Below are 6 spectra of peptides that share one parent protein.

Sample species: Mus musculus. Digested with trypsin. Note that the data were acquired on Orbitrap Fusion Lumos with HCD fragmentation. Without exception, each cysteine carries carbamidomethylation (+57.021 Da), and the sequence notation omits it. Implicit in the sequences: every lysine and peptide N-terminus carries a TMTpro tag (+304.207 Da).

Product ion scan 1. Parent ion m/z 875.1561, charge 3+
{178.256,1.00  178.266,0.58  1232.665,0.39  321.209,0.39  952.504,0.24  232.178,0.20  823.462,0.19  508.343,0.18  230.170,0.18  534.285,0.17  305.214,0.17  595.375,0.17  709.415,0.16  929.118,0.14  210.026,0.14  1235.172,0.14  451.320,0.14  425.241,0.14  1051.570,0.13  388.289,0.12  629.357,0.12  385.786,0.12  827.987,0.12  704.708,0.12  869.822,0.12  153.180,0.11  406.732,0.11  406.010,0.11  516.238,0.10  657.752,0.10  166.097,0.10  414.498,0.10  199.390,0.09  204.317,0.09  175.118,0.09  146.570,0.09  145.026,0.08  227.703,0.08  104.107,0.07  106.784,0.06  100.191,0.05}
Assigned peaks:
y1: 451.320
y2: 508.343
y3: 595.375
y4: 709.415
y5: 823.462
y6: 952.504
y7: 1051.570
b2: 534.285
b6++: 629.357
cleaved tag: 305.214
Candidate: NDAGKYTLTVENNSGK
Confidence in the match: high
Also possible: n/a

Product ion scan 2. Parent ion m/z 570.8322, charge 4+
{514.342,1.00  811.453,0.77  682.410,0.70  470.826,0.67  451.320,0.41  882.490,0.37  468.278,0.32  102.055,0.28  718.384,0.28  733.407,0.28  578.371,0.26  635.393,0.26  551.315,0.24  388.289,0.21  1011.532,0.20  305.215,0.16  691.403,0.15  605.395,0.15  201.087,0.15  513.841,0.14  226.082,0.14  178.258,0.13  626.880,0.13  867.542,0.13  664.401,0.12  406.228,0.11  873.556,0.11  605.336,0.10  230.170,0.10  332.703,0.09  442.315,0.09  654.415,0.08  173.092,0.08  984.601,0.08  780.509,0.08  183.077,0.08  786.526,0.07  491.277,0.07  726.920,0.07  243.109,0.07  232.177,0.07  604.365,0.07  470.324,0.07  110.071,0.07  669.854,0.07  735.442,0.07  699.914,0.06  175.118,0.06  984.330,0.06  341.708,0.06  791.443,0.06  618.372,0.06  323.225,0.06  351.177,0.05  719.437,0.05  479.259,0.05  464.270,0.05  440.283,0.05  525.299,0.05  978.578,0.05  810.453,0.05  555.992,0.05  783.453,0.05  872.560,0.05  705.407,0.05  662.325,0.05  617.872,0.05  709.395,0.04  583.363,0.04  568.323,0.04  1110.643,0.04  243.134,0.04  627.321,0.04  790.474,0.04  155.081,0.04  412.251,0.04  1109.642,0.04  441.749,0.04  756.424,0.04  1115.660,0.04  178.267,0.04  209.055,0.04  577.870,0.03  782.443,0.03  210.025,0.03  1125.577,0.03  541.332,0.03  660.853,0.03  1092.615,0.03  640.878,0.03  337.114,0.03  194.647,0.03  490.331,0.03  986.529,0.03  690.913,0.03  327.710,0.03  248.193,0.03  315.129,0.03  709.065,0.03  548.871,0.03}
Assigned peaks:
y1: 451.320
y2++: 442.315
y3++: 470.826
y4++: 514.342
y5++: 578.371
y6++: 635.393
y7++: 699.914
b1: 468.278
b3: 682.410
b4: 811.453
b5: 882.490
b6: 1011.532
b7: 1125.577
y6-NH3++: 626.880
y7-H2O++: 690.913
y7-NH3++: 691.403
y8-NH3++: 726.920
y9-NH3++: 791.443
b2-H2O: 551.315
b3-H2O: 664.401
a1: 440.283
a2: 541.332
a3: 654.415
a4: 783.453
int(EA-CO): 173.092
int(EA-H2O): 183.077
int(EA): 201.087
int(NQ): 243.109
int(IE): 243.134
int(AEN): 315.129
int(GK): 490.331
imm. E: 102.055
cleaved tag: 305.215
Candidate: YTIEAENQSGKK
Confidence in the match: high
Also possible: n/a

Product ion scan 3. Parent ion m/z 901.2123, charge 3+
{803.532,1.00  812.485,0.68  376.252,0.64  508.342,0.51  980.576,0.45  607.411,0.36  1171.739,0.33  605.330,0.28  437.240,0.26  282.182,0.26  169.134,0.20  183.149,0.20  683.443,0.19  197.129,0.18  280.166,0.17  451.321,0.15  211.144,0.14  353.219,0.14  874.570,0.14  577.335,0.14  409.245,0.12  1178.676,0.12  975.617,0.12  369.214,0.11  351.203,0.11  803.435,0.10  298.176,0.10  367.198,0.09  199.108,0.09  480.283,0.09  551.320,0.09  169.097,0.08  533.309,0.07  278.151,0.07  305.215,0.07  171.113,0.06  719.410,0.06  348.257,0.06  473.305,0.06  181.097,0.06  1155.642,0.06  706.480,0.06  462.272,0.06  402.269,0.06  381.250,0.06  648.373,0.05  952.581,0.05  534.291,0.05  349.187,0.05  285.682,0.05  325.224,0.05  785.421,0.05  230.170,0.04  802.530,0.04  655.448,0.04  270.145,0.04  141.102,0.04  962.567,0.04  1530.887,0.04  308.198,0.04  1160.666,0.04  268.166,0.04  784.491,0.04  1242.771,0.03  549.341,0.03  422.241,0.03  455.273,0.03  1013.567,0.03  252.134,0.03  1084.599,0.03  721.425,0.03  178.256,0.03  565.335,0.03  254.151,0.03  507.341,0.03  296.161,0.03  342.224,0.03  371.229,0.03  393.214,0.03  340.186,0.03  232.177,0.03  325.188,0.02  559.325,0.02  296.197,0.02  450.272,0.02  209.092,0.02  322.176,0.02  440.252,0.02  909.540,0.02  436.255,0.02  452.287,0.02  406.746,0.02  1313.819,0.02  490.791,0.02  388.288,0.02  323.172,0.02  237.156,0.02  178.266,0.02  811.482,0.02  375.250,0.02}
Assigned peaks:
y1: 451.321
y2: 508.342
y3: 607.411
y4: 706.480
y5: 803.532
y5++: 402.269
y6: 874.570
y7: 975.617
y9: 1171.739
y10: 1242.771
y11: 1313.819
b1: 376.252
b2: 473.305
b4: 683.443
b5: 812.485
b6: 909.540
b7: 980.576
b9: 1178.676
b13: 1530.887
b7-H2O: 962.567
b9-H2O: 1160.666
a1: 348.257
a4: 655.448
a5: 784.491
a7: 952.581
int(PA-CO): 141.102
int(PA): 169.097
int(PV-CO): 169.134
int(PT-CO): 171.113
int(PT-H2O): 181.097
int(PI-CO): 183.149
int(PV): 197.129
int(PT): 199.108
int(PI): 211.144
int(APT-H2O): 252.134
int(APV): 268.166
int(APT): 270.145
int(PTP-H2O): 278.151
int(PVT-H2O): 280.166
int(PIA): 282.182
int(PTP): 296.161
int(PVV): 296.197
int(PVT): 298.176
int(PPI): 308.198
int(PIE-H2O): 322.176
int(PIE): 340.186
int(PIAA): 353.219
int(PAPT): 367.198
int(APVT): 369.214
int(PTPI): 409.245
int(PPIE): 437.240
int(PIAAP): 450.272
int(PTPIA): 480.283
int(PPIEP): 534.291
int(PIAAPV): 549.341
int(PTPIAA): 551.320
int(PVTAPV): 565.335
int(PAPTPI): 577.335
int(PPIEPA): 605.330
cleaved tag: 305.215
Candidate: APPIEPAPTPIAAPVTAPVVGK
Confidence in the match: high
Also possible: n/a

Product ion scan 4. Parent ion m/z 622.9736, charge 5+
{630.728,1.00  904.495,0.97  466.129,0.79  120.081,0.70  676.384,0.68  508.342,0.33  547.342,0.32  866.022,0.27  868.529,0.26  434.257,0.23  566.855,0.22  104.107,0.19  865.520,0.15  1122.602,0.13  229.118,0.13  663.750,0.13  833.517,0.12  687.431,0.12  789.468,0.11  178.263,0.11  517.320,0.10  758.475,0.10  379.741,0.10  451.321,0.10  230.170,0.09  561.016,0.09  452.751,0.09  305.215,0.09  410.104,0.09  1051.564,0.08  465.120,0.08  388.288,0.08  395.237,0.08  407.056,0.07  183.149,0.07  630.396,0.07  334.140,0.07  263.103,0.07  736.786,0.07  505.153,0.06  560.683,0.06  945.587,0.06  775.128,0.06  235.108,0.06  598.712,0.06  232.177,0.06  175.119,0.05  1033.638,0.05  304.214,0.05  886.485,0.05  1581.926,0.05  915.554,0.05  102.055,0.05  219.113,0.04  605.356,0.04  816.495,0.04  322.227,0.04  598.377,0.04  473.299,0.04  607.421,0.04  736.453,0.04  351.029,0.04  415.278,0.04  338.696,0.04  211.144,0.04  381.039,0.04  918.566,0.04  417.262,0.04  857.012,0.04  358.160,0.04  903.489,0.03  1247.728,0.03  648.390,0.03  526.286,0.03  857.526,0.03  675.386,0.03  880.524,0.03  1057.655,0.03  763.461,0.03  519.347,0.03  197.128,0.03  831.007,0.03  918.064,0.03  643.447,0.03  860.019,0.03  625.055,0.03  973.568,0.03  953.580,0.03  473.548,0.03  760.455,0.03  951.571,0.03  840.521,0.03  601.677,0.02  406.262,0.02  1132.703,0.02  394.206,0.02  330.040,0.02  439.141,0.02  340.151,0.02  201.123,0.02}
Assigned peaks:
y1: 175.119
y2: 607.421
y2++: 304.214
y4: 833.517
y4++: 417.262
y6: 1033.638
y6++: 517.320
y7: 1132.703
y7++: 566.855
y8: 1247.728
y9++: 840.521
y9+++: 560.683
y10+++: 598.377
y11++: 945.587
y11+++: 630.728
y12+++: 663.750
y13+++: 687.431
b1: 434.257
b2: 547.342
b3: 676.384
b4: 789.468
b5: 904.495
b6: 1051.564
b7: 1122.602
y4-NH3: 816.495
y5-NH3: 915.554
b5-H2O: 886.485
a1: 406.262
a2: 519.347
a3: 648.390
int(PL-CO): 183.149
int(VP): 197.128
int(VT): 201.123
int(PL): 211.144
int(FA): 219.113
int(LD): 229.118
int(DF-CO): 235.108
int(DF): 263.103
int(DFA): 334.140
int(ELD-H2O): 340.151
int(ELD): 358.160
int(PLK): 643.447
int(PLKD): 758.475
imm. E: 102.055
imm. F: 120.081
cleaved tag: 305.215
y9+++ 13C: 561.016
y10+++ 13C: 598.712
Candidate: EIELDFAVPLKDVTVPEKR
Confidence in the match: high
Also possible: n/a

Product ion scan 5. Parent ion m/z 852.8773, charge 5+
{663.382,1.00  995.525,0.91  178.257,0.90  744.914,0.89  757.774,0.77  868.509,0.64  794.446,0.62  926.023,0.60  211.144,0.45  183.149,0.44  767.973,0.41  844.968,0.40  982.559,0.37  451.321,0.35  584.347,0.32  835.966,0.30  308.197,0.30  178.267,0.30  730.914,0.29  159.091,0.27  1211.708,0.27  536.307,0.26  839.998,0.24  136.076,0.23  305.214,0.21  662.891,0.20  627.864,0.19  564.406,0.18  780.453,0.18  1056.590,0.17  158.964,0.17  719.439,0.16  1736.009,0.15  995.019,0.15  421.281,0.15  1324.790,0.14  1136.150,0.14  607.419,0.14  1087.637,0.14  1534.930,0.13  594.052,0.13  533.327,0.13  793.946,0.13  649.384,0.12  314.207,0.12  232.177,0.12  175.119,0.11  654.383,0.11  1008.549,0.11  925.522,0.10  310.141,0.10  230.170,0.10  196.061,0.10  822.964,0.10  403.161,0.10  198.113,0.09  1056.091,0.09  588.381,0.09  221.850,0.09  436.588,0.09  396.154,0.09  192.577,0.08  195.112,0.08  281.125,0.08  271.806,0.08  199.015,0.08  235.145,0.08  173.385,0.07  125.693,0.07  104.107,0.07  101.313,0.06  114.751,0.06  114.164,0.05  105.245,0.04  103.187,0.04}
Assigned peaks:
y1: 175.119
y2: 607.419
y7: 1211.708
y8: 1324.790
y8++: 662.891
y9++: 719.439
y10: 1534.930
y10++: 767.973
y12++: 839.998
y13: 1736.009
y13++: 868.509
y14++: 926.023
y15++: 982.559
y17++: 1087.637
y18++: 1136.150
y18+++: 757.774
b2: 533.327
b5++: 584.347
b6++: 627.864
b7++: 663.382
b8++: 744.914
b9++: 794.446
b10++: 844.968
b12++: 995.525
b7-H2O++: 654.383
b10-H2O++: 835.966
int(PI-CO): 183.149
int(PP): 195.112
int(PI): 211.144
int(PPI): 308.197
int(DPP): 310.141
int(TWD): 403.161
int(PPII): 421.281
int(PPIID): 536.307
imm. Y: 136.076
imm. W: 159.091
cleaved tag: 305.214
Candidate: EVSKDSAYVTWDPPIIDGGSPIINYVVEKR
Confidence in the match: high
Also possible: n/a

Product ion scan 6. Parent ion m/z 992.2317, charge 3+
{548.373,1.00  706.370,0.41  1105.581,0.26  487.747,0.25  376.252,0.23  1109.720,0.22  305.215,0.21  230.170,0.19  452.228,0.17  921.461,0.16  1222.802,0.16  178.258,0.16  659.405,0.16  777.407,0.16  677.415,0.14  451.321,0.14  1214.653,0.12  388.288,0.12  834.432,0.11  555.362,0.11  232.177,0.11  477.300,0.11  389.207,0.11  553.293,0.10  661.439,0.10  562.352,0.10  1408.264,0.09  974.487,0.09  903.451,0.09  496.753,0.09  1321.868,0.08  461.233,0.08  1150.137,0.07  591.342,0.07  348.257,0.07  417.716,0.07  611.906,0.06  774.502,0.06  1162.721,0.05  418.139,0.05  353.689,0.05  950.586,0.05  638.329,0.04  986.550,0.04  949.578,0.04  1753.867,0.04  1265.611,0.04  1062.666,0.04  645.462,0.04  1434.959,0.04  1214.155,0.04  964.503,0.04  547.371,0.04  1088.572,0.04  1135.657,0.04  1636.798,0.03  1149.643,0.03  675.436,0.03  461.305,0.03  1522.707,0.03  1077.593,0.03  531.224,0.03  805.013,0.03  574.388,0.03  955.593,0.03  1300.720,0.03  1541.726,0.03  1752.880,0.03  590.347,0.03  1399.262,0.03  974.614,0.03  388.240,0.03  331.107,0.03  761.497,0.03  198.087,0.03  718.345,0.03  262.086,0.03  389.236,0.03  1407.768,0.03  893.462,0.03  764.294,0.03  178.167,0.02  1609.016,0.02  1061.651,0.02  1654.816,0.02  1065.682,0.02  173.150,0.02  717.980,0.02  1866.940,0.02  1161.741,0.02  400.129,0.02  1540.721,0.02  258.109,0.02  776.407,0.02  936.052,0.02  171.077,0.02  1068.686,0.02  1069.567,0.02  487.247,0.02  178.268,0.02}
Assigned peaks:
y1: 451.321
y2: 548.373
y3: 677.415
y4: 1109.720
y4++: 555.362
y5: 1222.802
y5++: 611.906
y6: 1321.868
y6++: 661.439
y7: 1434.959
y7++: 717.980
y8++: 761.497
y9: 1609.016
y9++: 805.013
b1: 376.252
b2: 477.300
b3: 591.342
b4: 706.370
b5: 777.407
b6: 834.432
b7: 921.461
b9: 1105.581
b10: 1265.611
b13: 1540.721
b15: 1752.880
b17++: 1149.643
b18++: 1214.155
y3-H2O: 659.405
b7-H2O: 903.451
b8-H2O: 974.487
b13-H2O: 1522.707
a1: 348.257
a7: 893.462
a9: 1077.593
precursor-NH3+++: 986.550
int(CT): 262.086
int(KE): 562.352
int(VIK): 645.462
int(IKE): 675.436
int(VIKE): 774.502
cleaved tag: 305.215
b17++ 13C: 1150.137
b13 13C: 1541.726
Candidate: ATNDAGSALCTSSIVIKEPK
Confidence in the match: high
Also possible: n/a

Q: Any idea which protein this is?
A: Titin (Ttn, A2ASS6).